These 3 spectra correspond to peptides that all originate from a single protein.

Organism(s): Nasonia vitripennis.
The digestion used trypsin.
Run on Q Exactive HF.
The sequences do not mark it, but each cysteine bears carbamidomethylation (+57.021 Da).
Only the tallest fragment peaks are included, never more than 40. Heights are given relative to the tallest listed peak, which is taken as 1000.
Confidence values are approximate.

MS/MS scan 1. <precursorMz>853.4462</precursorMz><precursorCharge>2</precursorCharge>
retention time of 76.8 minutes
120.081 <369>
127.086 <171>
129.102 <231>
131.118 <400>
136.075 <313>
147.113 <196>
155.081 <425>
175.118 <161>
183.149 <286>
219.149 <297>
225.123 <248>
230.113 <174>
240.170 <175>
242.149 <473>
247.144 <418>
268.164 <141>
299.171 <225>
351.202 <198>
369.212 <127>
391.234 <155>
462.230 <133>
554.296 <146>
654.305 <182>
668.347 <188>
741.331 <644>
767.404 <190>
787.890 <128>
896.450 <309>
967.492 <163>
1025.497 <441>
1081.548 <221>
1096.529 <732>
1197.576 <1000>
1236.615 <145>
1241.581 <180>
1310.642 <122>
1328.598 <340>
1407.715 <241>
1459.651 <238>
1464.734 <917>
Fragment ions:
m/z 147.113: y1
m/z 391.234: y3
m/z 554.296: y4
m/z 668.347: y5
m/z 767.404: y6
m/z 896.450: y7
m/z 1025.497: y8
m/z 1096.529: y9
m/z 1197.576: y10
m/z 1310.642: y11
m/z 1407.715: y12
m/z 1464.734: y13
m/z 242.149: b2
m/z 299.171: b3
m/z 129.102: y1-H2O
m/z 787.890: y14-H2O 2+
m/z 225.123: b2-NH3
m/z 127.086: GP-CO internal
m/z 155.081: GP internal
m/z 268.164: GPI internal
m/z 369.212: GPIT internal
m/z 136.075: imm(Y)
Proposed peptide: LQGPITAEEVNYMLK [very strong, 99%]
Probable co-eluting peptide: VFMSCNLISGMYQR/2 at m/z 853.40, with y1 175.118, b2 247.144, y5 654.305, y6 741.331, y9 1081.548, y11 1328.598, y12 1459.651

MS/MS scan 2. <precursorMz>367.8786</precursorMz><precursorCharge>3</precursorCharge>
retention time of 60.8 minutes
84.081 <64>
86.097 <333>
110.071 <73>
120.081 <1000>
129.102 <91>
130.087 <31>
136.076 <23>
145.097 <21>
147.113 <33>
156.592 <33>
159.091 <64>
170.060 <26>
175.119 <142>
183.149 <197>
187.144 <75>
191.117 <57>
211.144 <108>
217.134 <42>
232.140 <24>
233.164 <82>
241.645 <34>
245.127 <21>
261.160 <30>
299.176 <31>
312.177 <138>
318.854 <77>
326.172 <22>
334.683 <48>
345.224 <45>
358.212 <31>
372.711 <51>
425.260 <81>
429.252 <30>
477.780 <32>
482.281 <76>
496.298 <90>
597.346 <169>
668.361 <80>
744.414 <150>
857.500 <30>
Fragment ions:
m/z 175.119: y1
m/z 312.177: y2
m/z 156.592: y2 2+
m/z 425.260: y3
m/z 496.298: y4
m/z 597.346: y5
m/z 299.176: y5 2+
m/z 744.414: y6
m/z 372.711: y6 2+
m/z 857.500: y7
m/z 429.252: y7 2+
m/z 477.780: y8 2+
m/z 318.854: y8 3+
m/z 245.127: b2
m/z 358.212: b3
m/z 217.134: a2
m/z 183.149: PL-CO internal
m/z 211.144: PL internal
m/z 233.164: LF-CO internal
m/z 261.160: LF internal
m/z 86.097: imm(L/I)
m/z 110.071: imm(H)
m/z 120.081: imm(F)
Proposed peptide: FPLFTAIHR [very strong, 99%]

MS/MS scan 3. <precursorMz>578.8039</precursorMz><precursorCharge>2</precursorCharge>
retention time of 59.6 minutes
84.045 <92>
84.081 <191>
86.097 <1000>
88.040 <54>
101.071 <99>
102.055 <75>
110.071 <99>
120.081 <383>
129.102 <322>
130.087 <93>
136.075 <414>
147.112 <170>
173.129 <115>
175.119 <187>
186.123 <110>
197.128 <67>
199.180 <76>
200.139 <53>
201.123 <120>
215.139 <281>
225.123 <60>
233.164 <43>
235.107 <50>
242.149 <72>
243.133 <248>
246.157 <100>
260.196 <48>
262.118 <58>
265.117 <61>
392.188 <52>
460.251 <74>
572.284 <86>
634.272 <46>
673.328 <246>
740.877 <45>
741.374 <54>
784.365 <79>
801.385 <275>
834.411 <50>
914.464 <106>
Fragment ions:
m/z 175.119: y1
m/z 572.284: y4
m/z 673.328: y5
m/z 801.385: y6
m/z 914.464: y7
m/z 243.133: b2
m/z 784.365: y6-NH3
m/z 392.188: y6-H2O 2+
m/z 225.123: b2-H2O
m/z 102.055: a1
m/z 215.139: a2
m/z 242.149: IQ internal
m/z 84.045: imm(E-H2O)
m/z 86.097: imm(L/I)
m/z 101.071: imm(Q)
m/z 120.081: imm(F)
m/z 136.075: imm(Y)
Proposed peptide: ELIQTSYFR [very strong, 99%]

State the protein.
Glycerol-3-phosphate dehydrogenase [NAD(+)] (A0A7M7H7T6).

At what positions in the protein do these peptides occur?
ELIQTSYFR (181-189), LQGPITAEEVNYMLK (298-312), FPLFTAIHR (320-328).

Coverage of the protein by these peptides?
The coverage comes to 33 of 689 residues, or 5%.